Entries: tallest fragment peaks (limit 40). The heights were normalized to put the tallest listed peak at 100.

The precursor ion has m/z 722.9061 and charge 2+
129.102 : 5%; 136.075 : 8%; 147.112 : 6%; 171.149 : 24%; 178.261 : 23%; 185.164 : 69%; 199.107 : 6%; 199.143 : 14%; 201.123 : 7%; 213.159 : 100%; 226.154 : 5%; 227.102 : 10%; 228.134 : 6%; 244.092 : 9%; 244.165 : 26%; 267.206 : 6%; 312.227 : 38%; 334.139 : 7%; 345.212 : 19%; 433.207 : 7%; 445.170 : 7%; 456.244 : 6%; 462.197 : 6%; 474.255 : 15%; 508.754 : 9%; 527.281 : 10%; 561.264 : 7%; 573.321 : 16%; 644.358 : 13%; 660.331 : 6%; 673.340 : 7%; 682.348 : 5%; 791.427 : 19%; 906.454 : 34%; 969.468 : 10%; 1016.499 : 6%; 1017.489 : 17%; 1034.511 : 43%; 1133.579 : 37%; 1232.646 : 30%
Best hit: LVVVQDFAVETPK
Reliability: 99%
Other candidates: n/a
PTMs: none
Monoisotopic mass: 1443.7973 Da
Precursor mass error: +0.2 ppm
Intensity explained: 85%
Precursor neutral mass: 1443.798 Da
Residues the ladder does not order: L1-V2
Ion assignments: 147.11 y1, 244.17 y2, 345.21 y3, 474.26 y4, 573.32 y5, 644.36 y6, 791.43 y7, 906.45 y8, 1034.51 y9, 1133.58 y10, 1232.65 y11, 213.16 b2, 312.23 b3, 129.10 y1-H2O, 226.15 y2-H2O, 456.24 y4-H2O, 1016.50 y9-H2O, 1017.49 y9-NH3, 508.75 y9-H2O^2, 185.16 a2, 171.15 int. VV-CO, 199.11 int. TP, 199.14 int. VV, 228.13 int. VQ, 244.09 int. QD, 334.14 int. DFA, 433.21 int. DFAV, 462.20 int. QDFA

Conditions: Peptides were produced with trypsin as the protease. How were the spectra acquired? On Orbitrap Fusion Lumos, using HCD.